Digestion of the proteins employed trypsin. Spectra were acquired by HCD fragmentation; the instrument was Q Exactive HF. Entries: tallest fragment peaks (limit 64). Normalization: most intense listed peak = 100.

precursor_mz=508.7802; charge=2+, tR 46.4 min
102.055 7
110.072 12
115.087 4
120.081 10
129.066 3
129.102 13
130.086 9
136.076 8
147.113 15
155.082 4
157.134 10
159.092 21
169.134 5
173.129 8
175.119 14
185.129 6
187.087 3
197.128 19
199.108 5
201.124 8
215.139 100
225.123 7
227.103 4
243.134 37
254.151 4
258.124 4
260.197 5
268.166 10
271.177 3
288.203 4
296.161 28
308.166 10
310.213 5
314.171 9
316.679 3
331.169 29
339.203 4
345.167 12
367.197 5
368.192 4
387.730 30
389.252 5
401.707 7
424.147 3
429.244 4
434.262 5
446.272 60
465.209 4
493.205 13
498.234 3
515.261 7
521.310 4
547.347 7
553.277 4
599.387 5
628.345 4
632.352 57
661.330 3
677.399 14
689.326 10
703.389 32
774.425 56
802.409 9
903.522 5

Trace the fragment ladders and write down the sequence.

Neutral precursor mass: 1015.546 Da, from m/z 508.7802 at charge 2+.

From the C-terminus, the y series, with water plus one proton (19.018) as its origin:
y1 175.119: +156.101 = R
y2 288.203: +113.084 = L/I
y3 389.252: +101.049 = T
y4 446.272: +57.020 = G
y5 632.352: +186.080 = W
y6 703.389: +71.037 = A
y7 774.425: +71.036 = A
Final y -> MH+: 242.13 = perhaps E + L/I, or K + N (order unknown)

Reading from the N-terminal end, the b series starts at a proton (1.007):
b2 243.134: +242.127 = perhaps E + L/I, or K + N (order unknown)
b3 314.171: +71.037 = A

That gives <gap 242.127>AAWGTLR; these steps do not settle the rest. Mass does not tell L from I, so L stands for either.

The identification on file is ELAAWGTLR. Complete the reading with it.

Gap 242.127 -> EL (242.127)
Calculated mass 1015.545 Da; observed 1015.546 Da.

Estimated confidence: 99%
Annotation:
ion	m/z
a1	102.055
int(LA-28)	157.134
immonium W	159.092
y1	175.119
int(LA)	185.129
a2	215.139
b2-18	225.123
b2	243.134
int(AW)	258.124
y2-17	271.177
y2	288.203
b3-18	296.161
y5-17(2+)	308.166
b3	314.171
y5(2+)	316.679
b4-18	367.197
y3	389.252
y4-17	429.244
y4	446.272
b5-18	553.277
y5	632.352
y6	703.389
y7	774.425